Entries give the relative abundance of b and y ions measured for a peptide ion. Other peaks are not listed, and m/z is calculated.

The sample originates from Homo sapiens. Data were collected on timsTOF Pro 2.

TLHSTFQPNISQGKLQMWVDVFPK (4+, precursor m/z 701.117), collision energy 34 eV
(244.166 | 522) y2+
(344.177 | 587) b6++
(352.198 | 522) b3+
(391.234 | 543) y3+
(439.230 | 511) b4+
(456.732 | 109) b8++
(490.302 | 239) y4+
(513.754 | 902) b9++
(540.278 | 402) b5+
(570.296 | 707) b10++
(605.329 | 228) y5+
(687.346 | 533) b6+
(704.398 | 598) y6+
(724.392 | 783) y12++
(815.405 | 413) b7+
(831.937 | 478) y14++
(888.479 | 1000) y15++
(890.477 | 391) y7+
(945.501 | 337) y16++
(994.027 | 239) y17++
(1026.500 | 489) b9+
(1139.584 | 370) b10+
(1149.576 | 109) y9+
(1262.660 | 391) y10+
(1390.755 | 283) y11+

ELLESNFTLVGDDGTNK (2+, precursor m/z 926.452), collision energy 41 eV
(243.134 | 185) b2+
(356.218 | 1000) b3+
(485.261 | 222) b4+
(534.252 | 852) y5+
(686.336 | 185) b6+
(706.300 | 981) y7+
(805.369 | 204) y8+
(833.404 | 907) b7+
(918.453 | 185) y9+
(1019.500 | 907) y10+
(1047.536 | 407) b9+
(1146.604 | 204) b10+
(1166.569 | 185) y11+
(1280.612 | 259) y12+
(1367.644 | 871) y13+
(1496.686 | 185) y14+

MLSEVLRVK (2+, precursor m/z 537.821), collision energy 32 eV
(332.164 | 297) b3+
(402.282 | 394) y3+
(515.366 | 890) y4+
(560.275 | 71) b5+
(614.435 | 1000) y5+
(743.477 | 226) y6+
(829.460 | 142) b7+
(830.509 | 768) y7+
(943.594 | 335) y8+

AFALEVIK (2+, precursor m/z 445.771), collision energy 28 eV
(260.197 | 959) y2+
(290.150 | 311) b3+
(359.265 | 554) y3+
(403.234 | 149) b4+
(488.308 | 1000) y4+
(601.392 | 581) y5+
(672.429 | 959) y6+
(819.497 | 162) y7+

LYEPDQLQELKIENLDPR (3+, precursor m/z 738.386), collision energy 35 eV
(272.172 | 606) y2+
(277.155 | 1000) b2+
(406.197 | 328) b3+
(677.870 | 90) y11++
(743.368 | 229) y6+
(904.481 | 246) y15++
(969.002 | 90) y16++
(1097.631 | 246) y9+
(1357.700 | 361) b11+

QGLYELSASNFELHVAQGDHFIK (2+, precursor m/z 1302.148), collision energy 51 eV
(407.265 | 873) y3+
(544.324 | 702) y4+
(591.277 | 724) b5+
(716.373 | 1000) y6+
(915.468 | 468) y8+